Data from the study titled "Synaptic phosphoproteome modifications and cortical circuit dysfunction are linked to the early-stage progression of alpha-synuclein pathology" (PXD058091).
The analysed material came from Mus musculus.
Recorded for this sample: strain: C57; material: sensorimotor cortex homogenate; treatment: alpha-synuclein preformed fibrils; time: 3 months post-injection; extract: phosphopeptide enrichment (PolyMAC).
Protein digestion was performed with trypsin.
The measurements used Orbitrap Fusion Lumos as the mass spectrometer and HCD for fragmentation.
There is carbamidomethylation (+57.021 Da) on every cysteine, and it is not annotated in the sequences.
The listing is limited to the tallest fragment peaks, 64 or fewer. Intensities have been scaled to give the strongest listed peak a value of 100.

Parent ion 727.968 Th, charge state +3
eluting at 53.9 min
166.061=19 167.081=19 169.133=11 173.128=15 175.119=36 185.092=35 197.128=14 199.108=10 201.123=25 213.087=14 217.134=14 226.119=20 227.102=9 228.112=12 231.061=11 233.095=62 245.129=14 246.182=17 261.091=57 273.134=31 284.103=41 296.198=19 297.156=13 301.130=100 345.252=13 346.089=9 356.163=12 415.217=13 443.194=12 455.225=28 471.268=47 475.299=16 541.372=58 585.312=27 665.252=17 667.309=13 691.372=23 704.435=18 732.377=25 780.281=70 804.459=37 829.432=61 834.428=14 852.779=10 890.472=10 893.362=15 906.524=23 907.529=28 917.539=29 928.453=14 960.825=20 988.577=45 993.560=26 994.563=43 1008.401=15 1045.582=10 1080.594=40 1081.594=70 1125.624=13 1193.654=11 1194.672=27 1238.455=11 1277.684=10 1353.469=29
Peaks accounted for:
y1 175.119
internal PQA 297.156
internal DDD 346.089
y7++ 415.217
y4 471.268
y5 585.312
b5 665.252
y6 732.377
b6 780.281
y7 829.432
b7 893.362
b8 1008.401
b10 1238.455
b11 1353.469
Top candidate: DRDYDDIDDDDPFNPQAR
Chance of being right: 90%
Lower-ranked matches: none
Calculated mass: 2180.8883 Da | Share of listed intensity explained: 24% | Bond coverage: 10 of 17 | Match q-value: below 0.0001 | Protein match: Protein tweety homolog 2 (Ttyh2, Q3TH73) | Taxon: Mus musculus | Measured neutral mass: 2180.882 Da | Order not shown by the fragments: D1-D5, P15-A17
Apparently also in the isolation window: EMLSSTTYPVVVK/2 at m/z 727.39, with y2 246.182, b2 261.091, y3 345.252, y5 541.372, y6 704.435, y8 906.524, y9 993.560, y10 1080.594